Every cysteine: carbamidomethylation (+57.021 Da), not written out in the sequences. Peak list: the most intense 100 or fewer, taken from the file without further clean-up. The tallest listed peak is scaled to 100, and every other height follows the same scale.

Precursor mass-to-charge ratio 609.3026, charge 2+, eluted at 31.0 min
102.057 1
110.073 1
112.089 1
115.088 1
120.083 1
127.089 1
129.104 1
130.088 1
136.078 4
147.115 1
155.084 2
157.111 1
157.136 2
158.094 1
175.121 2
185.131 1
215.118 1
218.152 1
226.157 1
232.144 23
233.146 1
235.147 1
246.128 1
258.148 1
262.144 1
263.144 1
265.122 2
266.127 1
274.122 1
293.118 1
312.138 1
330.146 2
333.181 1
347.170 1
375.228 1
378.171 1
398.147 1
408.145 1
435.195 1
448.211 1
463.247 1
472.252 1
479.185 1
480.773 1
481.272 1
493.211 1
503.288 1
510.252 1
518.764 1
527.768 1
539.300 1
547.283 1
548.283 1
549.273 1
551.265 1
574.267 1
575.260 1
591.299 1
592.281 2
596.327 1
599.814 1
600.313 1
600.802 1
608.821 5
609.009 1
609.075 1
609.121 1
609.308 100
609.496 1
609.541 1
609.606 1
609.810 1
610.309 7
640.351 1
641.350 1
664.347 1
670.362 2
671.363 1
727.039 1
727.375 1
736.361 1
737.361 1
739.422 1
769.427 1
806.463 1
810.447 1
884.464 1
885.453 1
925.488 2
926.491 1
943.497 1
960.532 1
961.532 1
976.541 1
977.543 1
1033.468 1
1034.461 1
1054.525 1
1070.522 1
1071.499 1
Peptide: YEDAVHQLDK, 0.99
Chemical formula: C53H80N14O19
Precursor error: +15.0 ppm
Taxon: Brochothrix thermosphacta
Order taken from the database: none
Assigned peaks: E immonium at 102.057; H immonium at 110.073; y1-H2O at 129.104; y1-NH3 at 130.088; Y immonium at 136.078; y1 at 147.115; y2 at 262.144; a2 at 265.122; a2 13C at 266.127; b2 at 293.118; y3 at 375.228; b3 at 408.145; y8++ at 463.247; b4 at 479.185; y4 at 503.288; y9-H2O++ at 518.764; y9++ at 527.768; y5 at 640.351; y5 13C at 641.350; y6 at 739.422; y8 at 925.488; y8 13C at 926.491; y9 at 1054.525; b9 at 1071.499

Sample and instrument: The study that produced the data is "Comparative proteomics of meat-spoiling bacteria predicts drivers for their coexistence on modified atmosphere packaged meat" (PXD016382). Recorded for this sample: material: bacterial cells; medium: meat simulation medium; time: exponential growth phase. The peptides come from proteins digested with trypsin. MS2 spectra: HCD, acquired on Q Exactive HF-X.